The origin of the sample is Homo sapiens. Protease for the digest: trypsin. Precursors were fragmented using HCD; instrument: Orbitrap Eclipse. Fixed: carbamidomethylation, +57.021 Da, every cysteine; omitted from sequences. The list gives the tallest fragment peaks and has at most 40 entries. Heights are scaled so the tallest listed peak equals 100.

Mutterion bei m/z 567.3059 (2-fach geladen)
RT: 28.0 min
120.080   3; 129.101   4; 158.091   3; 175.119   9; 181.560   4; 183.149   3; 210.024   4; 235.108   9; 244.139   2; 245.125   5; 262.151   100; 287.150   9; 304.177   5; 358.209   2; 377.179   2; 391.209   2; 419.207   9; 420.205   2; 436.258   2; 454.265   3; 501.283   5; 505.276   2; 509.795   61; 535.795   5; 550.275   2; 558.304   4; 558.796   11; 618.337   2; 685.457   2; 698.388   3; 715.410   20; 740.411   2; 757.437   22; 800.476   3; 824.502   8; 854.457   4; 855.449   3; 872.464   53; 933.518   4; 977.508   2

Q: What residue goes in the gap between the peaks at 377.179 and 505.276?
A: A residue mass of 128.095, that of lysine (K), matches the observed gap of 128.097.

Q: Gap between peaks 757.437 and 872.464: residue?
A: Spacing 115.027 -> aspartate (D), residue mass 115.027.

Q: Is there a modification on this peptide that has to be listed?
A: Modifications to report: none.

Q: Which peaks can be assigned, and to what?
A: 175.119 (y1 +R), 262.151 (y2 +S), 377.179 (y3 +D), 505.276 (y4 +K), 715.410 (y6 +PL), 358.209 (y6++), 436.258 (y7++ +R), 509.795 (y8++ +F), 419.207 (b3 +DFR), 757.437 (b6 +PLK), 872.464 (b7 +D), 158.091 (y1-NH3), 244.139 (y2-H2O), 245.125 (y2-NH3), 698.388 (y6-NH3), 501.283 (y8-NH3++), 740.411 (b6-NH3), 854.457 (b7-H2O), 235.108 (a2), 391.209 (a3), 558.304 (parent-H2O++), 558.796 (parent-NH3++), 304.177 (FR internal), 454.265 (PLKD internal), 120.080 (imm F)

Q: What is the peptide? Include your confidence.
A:
#1 DFRPLKDSR (99%)